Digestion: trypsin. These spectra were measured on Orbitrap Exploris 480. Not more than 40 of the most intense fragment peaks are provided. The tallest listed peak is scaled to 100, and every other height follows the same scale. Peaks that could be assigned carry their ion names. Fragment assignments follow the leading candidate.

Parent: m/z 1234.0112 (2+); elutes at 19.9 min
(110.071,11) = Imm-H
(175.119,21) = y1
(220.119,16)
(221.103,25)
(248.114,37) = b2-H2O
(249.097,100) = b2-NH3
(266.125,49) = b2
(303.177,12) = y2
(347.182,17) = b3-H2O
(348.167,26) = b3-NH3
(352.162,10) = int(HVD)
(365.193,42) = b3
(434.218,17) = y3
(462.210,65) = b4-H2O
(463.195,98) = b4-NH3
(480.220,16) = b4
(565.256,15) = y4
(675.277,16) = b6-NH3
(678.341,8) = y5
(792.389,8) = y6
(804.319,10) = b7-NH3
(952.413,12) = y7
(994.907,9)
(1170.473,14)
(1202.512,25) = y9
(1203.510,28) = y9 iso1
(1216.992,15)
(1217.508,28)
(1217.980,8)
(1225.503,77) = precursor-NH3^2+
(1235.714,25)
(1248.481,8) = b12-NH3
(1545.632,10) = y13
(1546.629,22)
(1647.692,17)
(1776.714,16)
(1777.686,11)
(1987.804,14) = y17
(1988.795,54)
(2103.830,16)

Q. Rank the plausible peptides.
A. QHVDPDETGGNDSYC(+57.02)NLMMQR
Match confidence: secure, 99%

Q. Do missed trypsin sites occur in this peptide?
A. No missed sites.